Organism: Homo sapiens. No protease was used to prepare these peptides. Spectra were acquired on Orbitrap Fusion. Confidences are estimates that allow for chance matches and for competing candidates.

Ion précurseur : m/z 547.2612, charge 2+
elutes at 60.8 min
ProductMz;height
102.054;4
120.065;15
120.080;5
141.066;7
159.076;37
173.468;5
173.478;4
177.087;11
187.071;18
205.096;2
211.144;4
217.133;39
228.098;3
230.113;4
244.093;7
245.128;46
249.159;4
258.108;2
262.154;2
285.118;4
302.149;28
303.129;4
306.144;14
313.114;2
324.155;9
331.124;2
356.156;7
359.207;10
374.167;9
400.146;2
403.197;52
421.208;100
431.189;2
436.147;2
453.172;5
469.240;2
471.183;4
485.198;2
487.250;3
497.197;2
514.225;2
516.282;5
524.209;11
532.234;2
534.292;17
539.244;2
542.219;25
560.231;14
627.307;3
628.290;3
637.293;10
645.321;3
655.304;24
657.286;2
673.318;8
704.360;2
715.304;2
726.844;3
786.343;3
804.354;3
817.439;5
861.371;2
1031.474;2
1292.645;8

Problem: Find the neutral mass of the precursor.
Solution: Result 1092.508 Da; calc: (m/z − 1.00728) × 2.

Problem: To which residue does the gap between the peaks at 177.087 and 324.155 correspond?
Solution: Gap 147.068: phenylalanine (F), residue mass 147.068.

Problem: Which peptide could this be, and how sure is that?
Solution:
1. GEGSSAAIPFGT: 99%

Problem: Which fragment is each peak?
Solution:
120.065 y1+
177.087 y2+
324.155 y3+
421.208 y4+
534.292 y5+
187.071 b2+
244.093 b3+
331.124 b4+
560.231 b7+
673.318 b8+
102.054 y1-H2O+
306.144 y3-H2O+
403.197 y4-H2O+
516.282 y5-H2O+
313.114 b4-H2O+
400.146 b5-H2O+
471.183 b6-H2O+
542.219 b7-H2O+
655.304 b8-H2O+
159.076 a2+
303.129 a4+
532.234 a7+
645.321 a8+
205.096 int FG
211.144 int IP
217.133 int PF-CO
230.113 int SAA
245.128 int PF
302.149 int PFG
120.080 immonium F

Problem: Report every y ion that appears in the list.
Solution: y1, y2, y3, y4 and y5.

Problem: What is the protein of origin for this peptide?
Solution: Transmembrane 9 superfamily member 2 (TM9SF2, Q99805), residues 458 to 469.

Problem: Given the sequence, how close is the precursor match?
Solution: Against the calculated m/z of 547.2617, the error is -0.8 ppm.